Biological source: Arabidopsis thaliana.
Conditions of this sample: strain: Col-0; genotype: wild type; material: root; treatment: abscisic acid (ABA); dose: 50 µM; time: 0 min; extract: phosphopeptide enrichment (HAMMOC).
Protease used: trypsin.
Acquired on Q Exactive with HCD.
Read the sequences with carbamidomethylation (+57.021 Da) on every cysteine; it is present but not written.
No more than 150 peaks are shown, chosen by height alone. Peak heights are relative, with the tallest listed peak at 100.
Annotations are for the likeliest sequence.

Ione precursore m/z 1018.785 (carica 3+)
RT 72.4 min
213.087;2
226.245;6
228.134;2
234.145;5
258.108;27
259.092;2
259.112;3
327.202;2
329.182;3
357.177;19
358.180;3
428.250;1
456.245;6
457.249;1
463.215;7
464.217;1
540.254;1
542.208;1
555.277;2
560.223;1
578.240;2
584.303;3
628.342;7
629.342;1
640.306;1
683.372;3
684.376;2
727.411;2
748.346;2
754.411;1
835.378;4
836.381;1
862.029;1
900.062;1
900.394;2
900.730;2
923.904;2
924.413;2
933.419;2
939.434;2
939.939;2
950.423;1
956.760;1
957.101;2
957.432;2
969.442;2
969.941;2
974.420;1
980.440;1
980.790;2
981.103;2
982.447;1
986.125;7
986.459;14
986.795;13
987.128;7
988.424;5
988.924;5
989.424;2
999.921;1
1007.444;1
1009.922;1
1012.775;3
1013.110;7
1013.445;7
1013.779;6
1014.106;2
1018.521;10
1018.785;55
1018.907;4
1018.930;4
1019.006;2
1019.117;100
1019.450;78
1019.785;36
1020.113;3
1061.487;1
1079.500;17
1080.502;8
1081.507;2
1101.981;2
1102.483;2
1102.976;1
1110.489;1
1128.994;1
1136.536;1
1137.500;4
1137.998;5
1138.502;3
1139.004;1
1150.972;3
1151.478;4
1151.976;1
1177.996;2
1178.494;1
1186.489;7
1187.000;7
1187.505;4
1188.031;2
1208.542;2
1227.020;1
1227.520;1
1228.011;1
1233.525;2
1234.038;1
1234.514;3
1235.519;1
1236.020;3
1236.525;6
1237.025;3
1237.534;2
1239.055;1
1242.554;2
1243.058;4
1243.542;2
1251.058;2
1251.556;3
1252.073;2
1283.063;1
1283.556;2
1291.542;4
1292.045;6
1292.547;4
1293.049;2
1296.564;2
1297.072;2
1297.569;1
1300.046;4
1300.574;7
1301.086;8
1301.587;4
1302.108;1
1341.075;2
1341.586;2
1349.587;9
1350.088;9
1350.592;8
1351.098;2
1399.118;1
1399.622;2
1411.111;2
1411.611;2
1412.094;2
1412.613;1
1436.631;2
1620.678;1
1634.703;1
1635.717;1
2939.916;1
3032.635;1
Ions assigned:
228.134,VQ internal
234.145,y2
258.108,b3
259.112,b3+i
327.202,VVQ internal
329.182,a4
357.177,b4
358.180,b4+i
428.250,a5
456.245,b5
457.249,b5+i
463.215,y5
464.217,y5+i
540.254,y11^2
578.240,y6
584.303,b6
683.372,b7
684.376,b7+i
748.346,y8
754.411,b8
835.378,y9
836.381,y9+i
923.904,b17^2
924.413,b17^2+i
939.434,b18-H3PO4^2
939.939,b18-H3PO4^2+i
950.423,y18-H3PO4^2
956.760,y27^3
957.101,y27^3+i
957.432,y27^3+2i
980.440,y28^3
982.447,y10
986.125,parent-H3PO4^3
986.459,parent-H3PO4^3+i
986.795,parent-H3PO4^3+2i
987.128,parent-H3PO4^3+3i
988.424,b18^2
988.924,b18^2+i
989.424,b18^2+2i
1012.775,parent-H2O^3
1013.110,parent-NH3^3
1013.445,parent-NH3^3+i
1013.779,parent-NH3^3+2i
1014.106,parent-NH3^3+3i
1018.785,parent^3
1061.487,y11-H2O
1079.500,y11
1080.502,y11+i
1081.507,y11+2i
1110.489,b20^2
1137.500,y22-H3PO4^2
1137.998,y22-H3PO4^2+i
1138.502,y22-H3PO4^2+2i
1139.004,y22-H3PO4^2+3i
1150.972,y21^2
1151.478,y21^2+i
1151.976,y21^2+2i
1186.489,y22^2
1187.000,y22^2+i
1187.505,y22^2+2i
1208.542,y12
1227.020,y23-H2O^2
1227.520,y23-H2O^2+i
1228.011,y23-H2O^2+2i
1236.020,y23^2
1236.525,y23^2+i
1237.025,y23^2+2i
1237.534,y23^2+3i
1239.055,b23^2
1251.058,y24-H3PO4^2
1251.556,y24-H3PO4^2+i
1291.542,y24-NH3^2
1292.045,y24-NH3^2+i
1292.547,y24-NH3^2+2i
1293.049,y24-NH3^2+3i
1296.564,b24^2
1297.072,b24^2+i
1297.569,b24^2+2i
1300.046,y24^2
1341.075,y25-NH3^2
1341.586,y25-NH3^2+i
1349.587,y25^2
1350.088,y25^2+i
1350.592,y25^2+2i
1351.098,y25^2+3i
1399.118,y26^2
1399.622,y26^2+i
1411.111,b27^2
1411.611,b27^2+i
1436.631,y14
1634.703,y16-H3PO4
1635.717,y16-H3PO4+i
Likeliest peptide: DAAVVQVASSEHKS[Phospho]ENNEPFSGLDGGDSK, almost certain
Formula: C123H193N36O53P; Matched intensity: 54%; Bond coverage: 17 of 28; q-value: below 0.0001; Observed mass: 3053.333 Da; Residues whose order the peaks leave open: S9-E15, G22-L23, G25-D27, S28-K29